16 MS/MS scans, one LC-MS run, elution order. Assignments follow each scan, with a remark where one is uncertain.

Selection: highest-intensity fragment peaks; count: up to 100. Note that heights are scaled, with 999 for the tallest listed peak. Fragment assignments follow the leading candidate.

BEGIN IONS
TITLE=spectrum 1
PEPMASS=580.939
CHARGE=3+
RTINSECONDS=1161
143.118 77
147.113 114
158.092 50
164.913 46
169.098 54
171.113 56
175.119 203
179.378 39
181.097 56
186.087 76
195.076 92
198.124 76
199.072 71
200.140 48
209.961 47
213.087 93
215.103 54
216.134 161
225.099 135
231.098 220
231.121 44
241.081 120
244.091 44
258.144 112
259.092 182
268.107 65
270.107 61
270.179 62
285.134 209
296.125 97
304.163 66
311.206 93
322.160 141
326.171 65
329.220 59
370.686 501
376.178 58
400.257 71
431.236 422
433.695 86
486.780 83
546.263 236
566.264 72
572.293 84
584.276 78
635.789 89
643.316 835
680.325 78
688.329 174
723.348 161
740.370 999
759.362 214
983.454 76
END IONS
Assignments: none made
Matches: not identified
Part of the spectrum fits: SKIQDKEGIPPDQQR, charge 3, m/z 580.31; its peaks: y1 175.119, b2 216.134, b3 329.220, y3 431.236, y4 546.263, y5 643.316, y6 740.370

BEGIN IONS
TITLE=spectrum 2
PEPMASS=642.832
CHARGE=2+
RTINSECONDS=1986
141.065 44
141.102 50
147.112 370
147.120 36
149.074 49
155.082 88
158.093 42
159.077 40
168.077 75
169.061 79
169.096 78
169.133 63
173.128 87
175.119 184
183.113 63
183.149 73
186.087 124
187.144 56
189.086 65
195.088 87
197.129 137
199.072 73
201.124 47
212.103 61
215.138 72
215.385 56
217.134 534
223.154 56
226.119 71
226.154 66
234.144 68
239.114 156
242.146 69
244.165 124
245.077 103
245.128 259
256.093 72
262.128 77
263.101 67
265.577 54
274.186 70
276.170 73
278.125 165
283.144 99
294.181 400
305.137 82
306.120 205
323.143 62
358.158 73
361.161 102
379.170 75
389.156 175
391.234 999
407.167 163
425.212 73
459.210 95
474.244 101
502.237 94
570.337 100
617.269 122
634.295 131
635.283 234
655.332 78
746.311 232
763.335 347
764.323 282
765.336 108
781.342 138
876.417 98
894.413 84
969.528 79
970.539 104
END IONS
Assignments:
* 147.112 = y1
* 294.181 = y2
* 391.234 = y3
* 186.087 = b2
* 323.143 = b3
* 781.342 = b7
* 276.170 = y2-H2O
* 168.077 = b2-H2O
* 169.061 = b2-NH3
* 305.137 = b3-H2O
* 306.120 = b3-NH3
* 407.167 = b4-NH3
* 634.295 = b6-H2O
* 635.283 = b6-NH3
* 763.335 = b7-H2O
* 764.323 = b7-NH3
* 876.417 = b8-H2O
* 158.093 = a2
* 187.144 = internal TL-CO
* 195.088 = internal GH
* 197.129 = internal TL-H2O
* 215.138 = internal TL
* 217.134 = internal PF-CO
* 239.114 = internal HT
* 245.077 = internal DE
* 245.128 = internal PF
* 358.158 = internal LDE
* 459.210 = internal TLDE
Matches: {"QGHTLDEIPFK": 0.95}
Theoretical neutral mass: 1283.6510 Da; Backbone bonds with an ion: 6 of 10

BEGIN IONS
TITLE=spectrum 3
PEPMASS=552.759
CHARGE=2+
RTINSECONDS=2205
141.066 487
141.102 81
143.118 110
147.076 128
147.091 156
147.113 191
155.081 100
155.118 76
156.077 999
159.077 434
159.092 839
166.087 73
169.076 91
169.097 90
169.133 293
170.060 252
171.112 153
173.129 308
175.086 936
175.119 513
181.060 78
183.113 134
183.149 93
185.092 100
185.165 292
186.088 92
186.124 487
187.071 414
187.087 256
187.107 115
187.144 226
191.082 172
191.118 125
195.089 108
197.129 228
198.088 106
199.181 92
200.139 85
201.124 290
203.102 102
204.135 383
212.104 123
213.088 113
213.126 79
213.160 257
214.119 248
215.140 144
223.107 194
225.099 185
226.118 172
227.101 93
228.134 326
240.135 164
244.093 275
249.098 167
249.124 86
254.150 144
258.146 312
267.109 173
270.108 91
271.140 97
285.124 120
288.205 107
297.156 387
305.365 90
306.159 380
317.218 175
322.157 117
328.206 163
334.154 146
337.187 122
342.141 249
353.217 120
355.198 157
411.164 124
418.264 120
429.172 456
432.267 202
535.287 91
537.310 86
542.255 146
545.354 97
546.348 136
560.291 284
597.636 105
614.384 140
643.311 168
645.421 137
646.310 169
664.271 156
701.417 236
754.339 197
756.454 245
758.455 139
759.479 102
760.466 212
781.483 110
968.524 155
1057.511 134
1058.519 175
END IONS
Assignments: none made
Matches: unassigned

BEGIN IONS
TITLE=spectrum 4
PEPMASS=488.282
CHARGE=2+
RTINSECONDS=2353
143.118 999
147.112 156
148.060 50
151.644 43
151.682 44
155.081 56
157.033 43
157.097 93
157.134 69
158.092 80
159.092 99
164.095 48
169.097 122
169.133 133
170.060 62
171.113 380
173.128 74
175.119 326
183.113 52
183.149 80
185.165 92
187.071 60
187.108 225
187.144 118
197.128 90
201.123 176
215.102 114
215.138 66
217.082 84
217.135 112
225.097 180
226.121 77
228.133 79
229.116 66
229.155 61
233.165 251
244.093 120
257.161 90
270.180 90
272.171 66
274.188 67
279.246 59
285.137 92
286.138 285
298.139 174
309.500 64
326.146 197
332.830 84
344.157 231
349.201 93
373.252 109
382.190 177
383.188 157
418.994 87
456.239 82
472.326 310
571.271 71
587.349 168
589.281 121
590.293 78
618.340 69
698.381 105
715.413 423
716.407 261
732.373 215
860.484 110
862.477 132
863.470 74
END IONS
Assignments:
* 175.119 = y1
* 274.188 = y2
* 373.252 = y3
* 472.326 = y4
* 587.349 = y5
* 715.413 = y6
* 862.477 = y7
* 158.092 = y1-NH3
* 257.161 = y2-NH3
* 698.381 = y6-NH3
* 349.201 = y6-H2O++
* 233.165 = a2
Matches: {"LFQDVVVR": 0.90}
Theoretical neutral mass: 974.5549 Da; Backbone bonds with an ion: 7 of 7

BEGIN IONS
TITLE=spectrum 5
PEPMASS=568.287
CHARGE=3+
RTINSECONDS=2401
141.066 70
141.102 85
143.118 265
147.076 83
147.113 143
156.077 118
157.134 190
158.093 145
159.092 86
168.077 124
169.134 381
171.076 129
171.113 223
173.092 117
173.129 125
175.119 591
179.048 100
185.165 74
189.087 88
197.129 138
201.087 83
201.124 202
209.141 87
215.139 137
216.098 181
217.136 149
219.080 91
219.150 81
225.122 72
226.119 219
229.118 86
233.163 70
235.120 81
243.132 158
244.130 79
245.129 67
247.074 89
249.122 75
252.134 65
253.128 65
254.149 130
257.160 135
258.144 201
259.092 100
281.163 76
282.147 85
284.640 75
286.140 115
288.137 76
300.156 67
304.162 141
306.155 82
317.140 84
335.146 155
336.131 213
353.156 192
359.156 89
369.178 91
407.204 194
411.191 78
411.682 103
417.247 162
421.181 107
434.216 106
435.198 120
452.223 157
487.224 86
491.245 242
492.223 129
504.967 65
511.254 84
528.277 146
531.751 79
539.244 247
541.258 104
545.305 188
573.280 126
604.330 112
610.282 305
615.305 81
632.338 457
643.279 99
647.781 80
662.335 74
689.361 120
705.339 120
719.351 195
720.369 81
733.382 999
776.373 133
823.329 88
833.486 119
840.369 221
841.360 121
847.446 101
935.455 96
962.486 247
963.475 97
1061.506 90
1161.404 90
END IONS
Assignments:
* 147.113 = y1
* 491.245 = y4
* 604.330 = y5
* 719.351 = y6
* 847.446 = y7
* 962.486 = y8
* 257.160 = y2-H2O
* 258.144 = y2-NH3
* 168.077 = b2-H2O
* 281.163 = b3-H2O
* 282.147 = b3-NH3
* 411.191 = b4-NH3
* 539.244 = b5-H2O
* 610.282 = b6-H2O
* 541.258 = b10-H2O++
* 158.093 = a2
Matches: {"QGLEEAIDKDLSEQK": 0.90}
Theoretical neutral mass: 1701.8421 Da; Backbone bonds with an ion: 6 of 14

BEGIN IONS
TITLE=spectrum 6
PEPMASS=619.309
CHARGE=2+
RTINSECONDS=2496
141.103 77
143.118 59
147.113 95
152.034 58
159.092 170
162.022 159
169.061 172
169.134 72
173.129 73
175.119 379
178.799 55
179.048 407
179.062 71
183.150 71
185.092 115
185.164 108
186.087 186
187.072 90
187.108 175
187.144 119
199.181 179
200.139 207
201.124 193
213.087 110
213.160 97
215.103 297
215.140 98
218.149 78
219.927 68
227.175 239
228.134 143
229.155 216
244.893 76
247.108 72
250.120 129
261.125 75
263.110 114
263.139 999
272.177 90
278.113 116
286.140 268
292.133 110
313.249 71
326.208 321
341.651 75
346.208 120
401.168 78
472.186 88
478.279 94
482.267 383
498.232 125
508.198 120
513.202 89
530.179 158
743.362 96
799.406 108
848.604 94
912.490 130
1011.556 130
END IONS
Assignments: none made
Matches: not identified

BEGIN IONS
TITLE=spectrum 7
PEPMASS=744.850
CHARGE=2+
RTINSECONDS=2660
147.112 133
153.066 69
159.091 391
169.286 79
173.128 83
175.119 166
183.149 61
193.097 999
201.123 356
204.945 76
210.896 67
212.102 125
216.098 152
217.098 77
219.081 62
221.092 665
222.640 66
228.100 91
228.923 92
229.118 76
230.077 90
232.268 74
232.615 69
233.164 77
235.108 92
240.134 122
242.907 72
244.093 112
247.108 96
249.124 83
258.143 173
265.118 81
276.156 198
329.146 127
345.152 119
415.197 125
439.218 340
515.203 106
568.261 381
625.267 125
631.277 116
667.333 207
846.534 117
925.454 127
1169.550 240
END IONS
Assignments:
* 147.112 = y1
* 276.156 = y2
* 439.218 = y3
* 568.261 = y4
* 667.333 = y5
* 1169.550 = y10
* 221.092 = b2
* 258.143 = y2-H2O
* 193.097 = a2
* 173.128 = internal VT-CO
* 201.123 = internal VT
* 216.098 = internal GSA
* 229.118 = internal VE
* 415.197 = internal WVE
* 159.091 = immonium W
Matches: {"GYVTGSAWVEYEK": 0.85}
Theoretical neutral mass: 1487.6933 Da; Backbone bonds with an ion: 7 of 12

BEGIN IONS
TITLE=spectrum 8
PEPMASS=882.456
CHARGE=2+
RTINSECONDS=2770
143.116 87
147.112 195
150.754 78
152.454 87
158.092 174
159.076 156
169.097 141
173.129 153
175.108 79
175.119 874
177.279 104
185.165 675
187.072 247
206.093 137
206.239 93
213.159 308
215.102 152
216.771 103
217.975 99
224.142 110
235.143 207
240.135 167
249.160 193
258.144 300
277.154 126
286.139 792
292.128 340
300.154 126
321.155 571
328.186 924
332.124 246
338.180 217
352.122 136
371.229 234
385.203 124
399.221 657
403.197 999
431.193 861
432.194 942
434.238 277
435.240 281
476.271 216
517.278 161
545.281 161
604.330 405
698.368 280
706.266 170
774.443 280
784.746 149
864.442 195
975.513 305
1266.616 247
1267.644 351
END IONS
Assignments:
* 147.112 = y1
* 476.271 = y4
* 604.330 = y6
* 774.443 = y8
* 975.513 = y10
* 1266.616 = y12
* 213.159 = b2
* 328.186 = b3
* 399.221 = b4
* 258.144 = y2-H2O
* 371.229 = y3-H2O
* 185.165 = a2
* 286.139 = internal VDA
Matches: {"LVDAVYQNSGLGASIEK": 0.90}
Theoretical neutral mass: 1762.9101 Da; Backbone bonds with an ion: 9 of 16

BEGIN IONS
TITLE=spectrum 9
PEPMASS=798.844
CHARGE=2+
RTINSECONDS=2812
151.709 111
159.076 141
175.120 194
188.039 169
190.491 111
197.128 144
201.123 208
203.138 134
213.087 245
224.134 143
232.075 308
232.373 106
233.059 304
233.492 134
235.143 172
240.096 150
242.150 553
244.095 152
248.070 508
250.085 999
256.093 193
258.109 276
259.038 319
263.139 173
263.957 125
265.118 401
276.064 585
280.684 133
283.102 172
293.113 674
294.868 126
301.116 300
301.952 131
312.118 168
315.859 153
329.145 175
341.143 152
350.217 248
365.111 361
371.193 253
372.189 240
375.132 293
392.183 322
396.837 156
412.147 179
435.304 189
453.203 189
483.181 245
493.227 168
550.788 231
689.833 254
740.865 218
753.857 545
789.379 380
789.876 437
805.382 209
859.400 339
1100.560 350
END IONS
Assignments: none made
Matches: unassigned

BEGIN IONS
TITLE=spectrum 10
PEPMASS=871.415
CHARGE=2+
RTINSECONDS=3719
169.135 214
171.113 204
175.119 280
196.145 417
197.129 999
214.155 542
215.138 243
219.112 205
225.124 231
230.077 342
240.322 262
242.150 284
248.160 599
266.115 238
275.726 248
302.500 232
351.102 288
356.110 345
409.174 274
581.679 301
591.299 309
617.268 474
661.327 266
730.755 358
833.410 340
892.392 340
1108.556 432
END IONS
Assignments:
* 248.160 = y2
* 591.299 = y5
* 1108.556 = y9
* 242.150 = b2
* 225.124 = b2-NH3
* 892.392 = b7-NH3
* 214.155 = a2
Matches: {"QLDNYFQLEEDVTK": 0.85}
Theoretical neutral mass: 1740.8206 Da; Backbone bonds with an ion: 4 of 13

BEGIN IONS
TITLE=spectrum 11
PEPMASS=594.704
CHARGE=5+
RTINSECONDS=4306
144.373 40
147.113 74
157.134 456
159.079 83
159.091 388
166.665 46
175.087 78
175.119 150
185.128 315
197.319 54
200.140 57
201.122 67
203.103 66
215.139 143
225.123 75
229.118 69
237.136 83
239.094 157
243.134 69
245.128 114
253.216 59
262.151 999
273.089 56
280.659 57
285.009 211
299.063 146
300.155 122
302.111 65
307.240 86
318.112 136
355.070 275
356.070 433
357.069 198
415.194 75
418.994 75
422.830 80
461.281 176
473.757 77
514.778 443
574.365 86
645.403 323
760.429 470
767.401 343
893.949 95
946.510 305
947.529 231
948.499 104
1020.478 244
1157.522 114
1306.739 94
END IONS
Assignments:
* 175.119 = y1
* 262.151 = y2
* 514.778 = y9++
* 185.128 = b2
* 245.128 = y2-NH3
* 893.949 = y15-NH3++
* 767.401 = b8-H2O
* 157.134 = a2
* 300.155 = internal AID
* 318.112 = internal DAM
Matches: {"LAAIDAMVHPFFDELRDPSTRLPDSR": 0.60}

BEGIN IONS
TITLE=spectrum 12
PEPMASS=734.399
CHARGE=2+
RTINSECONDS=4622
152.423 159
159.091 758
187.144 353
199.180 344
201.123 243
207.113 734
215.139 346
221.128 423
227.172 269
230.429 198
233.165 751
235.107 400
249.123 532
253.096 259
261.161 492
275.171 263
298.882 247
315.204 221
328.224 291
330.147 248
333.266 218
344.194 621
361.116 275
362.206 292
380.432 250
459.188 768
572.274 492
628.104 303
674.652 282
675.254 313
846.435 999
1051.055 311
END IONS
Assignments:
* 275.171 = y2
* 846.435 = y7
* 261.161 = b2
* 362.206 = b3
* 344.194 = b3-H2O
* 233.165 = a2
* 330.147 = internal PMT
* 459.188 = internal PMTE
* 572.274 = internal PMTEI
Matches: {"LFTFLPMTEIQK": 0.70}

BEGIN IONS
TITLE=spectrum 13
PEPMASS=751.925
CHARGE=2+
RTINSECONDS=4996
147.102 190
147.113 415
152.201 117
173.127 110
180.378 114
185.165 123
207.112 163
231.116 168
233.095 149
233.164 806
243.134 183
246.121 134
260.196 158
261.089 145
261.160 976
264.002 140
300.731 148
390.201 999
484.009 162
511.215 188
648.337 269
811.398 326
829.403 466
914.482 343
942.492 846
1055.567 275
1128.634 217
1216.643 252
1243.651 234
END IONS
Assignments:
* 147.113 = y1
* 260.196 = y2
* 829.403 = b7
* 942.492 = b8
* 1055.567 = b9
* 1243.651 = b11
* 511.215 = b4-NH3
* 811.398 = b7-H2O
Matches: {"(+42.01)-AERELTSLLTSLK": 0.90}
Theoretical neutral mass: 1501.8352 Da; Backbone bonds with an ion: 5 of 12

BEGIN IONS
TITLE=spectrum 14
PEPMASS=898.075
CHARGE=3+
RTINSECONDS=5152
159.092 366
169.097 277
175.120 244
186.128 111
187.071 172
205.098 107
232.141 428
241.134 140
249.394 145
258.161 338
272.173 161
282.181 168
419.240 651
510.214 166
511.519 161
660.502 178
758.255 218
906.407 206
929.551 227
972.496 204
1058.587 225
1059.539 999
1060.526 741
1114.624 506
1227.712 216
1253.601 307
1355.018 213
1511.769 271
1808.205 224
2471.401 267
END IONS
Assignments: none made
Matches: not identified

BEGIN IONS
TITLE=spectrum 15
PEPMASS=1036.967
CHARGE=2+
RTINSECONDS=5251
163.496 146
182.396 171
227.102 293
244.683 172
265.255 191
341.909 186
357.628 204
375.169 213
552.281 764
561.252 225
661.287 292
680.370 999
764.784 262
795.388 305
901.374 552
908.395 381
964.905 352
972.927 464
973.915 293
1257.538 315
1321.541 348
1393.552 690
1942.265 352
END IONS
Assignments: none made
Matches: no peptide assigned

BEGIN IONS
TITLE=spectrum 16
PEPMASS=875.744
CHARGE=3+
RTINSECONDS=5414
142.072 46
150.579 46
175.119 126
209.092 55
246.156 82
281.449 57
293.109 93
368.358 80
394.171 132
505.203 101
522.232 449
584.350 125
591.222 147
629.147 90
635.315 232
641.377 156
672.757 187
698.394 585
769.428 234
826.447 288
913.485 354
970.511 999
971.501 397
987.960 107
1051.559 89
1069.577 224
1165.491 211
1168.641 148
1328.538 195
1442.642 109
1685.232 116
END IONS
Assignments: none made
Matches: no confident match

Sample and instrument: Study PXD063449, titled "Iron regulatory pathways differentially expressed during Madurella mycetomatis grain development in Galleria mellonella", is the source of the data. The sample was sourced from Madurella mycetomatis. Sample details: strain: MM55; material: mycelia; treatment: iron limitation; time: 7 days; medium: iron-deplete yeast nitrogen base with glucose and glutamine, pH 6.5; extract: SDS lysate, FASP tryptic digest. The sample was digested using trypsin. Instrument used: Q Exactive. Fragmentation used: HCD.